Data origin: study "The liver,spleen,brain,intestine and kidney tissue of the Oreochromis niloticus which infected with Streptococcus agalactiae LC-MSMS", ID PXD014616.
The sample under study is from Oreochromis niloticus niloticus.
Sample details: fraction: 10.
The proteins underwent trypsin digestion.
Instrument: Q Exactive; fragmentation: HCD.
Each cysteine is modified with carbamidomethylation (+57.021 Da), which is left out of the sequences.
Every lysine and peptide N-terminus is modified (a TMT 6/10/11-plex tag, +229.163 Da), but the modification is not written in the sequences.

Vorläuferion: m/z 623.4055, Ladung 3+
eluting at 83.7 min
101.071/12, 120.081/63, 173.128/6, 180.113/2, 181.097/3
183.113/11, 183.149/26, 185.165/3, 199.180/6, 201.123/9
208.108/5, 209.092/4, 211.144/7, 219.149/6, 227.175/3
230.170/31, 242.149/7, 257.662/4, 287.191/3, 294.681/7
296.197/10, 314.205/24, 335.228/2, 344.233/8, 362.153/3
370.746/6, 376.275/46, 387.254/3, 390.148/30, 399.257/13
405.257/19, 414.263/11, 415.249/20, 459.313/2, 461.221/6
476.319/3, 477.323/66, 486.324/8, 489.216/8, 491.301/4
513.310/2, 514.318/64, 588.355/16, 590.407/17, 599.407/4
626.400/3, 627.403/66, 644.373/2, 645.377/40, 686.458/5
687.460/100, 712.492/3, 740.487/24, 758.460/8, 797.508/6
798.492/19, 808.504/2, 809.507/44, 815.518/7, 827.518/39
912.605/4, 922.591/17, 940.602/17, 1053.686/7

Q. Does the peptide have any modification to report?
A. No modification to report.

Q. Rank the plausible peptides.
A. GQVLISLIQPITK (confidence 99%)

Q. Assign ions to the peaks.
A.
- 687.460: y4
- 477.323: y2
- 627.403: b4
- 514.318: b3
- 376.275: y1
- 809.507: b6-H2O
- 827.518: b6
- 230.170: intact tag
- 183.149: int. PI-CO
- 314.205: int. LIS
- 740.487: b5
- 415.249: b2
- 798.492: y5-NH3
- 922.591: b7-H2O
- 590.407: y3
- 940.602: b7
- 399.257: y5-H2O++
- 101.071: imm. Q
- 183.113: int. IS-H2O
- 296.197: int. LIS-H2O
- 201.123: int. IS
- 486.324: a3
- 344.233: y4++
- 211.144: int. PI
- 242.149: int. IQ
- 1053.686: b8
- 815.518: y5
- 797.508: y5-H2O
- 173.128: int. IS-CO
- 199.180: int. LI-CO
- 599.407: a4
- 912.605: a7
- 387.254: a2
- 287.191: b1
- 712.492: a5
- 227.175: int. LI
- 335.228: y4-H2O++
- 459.313: y2-H2O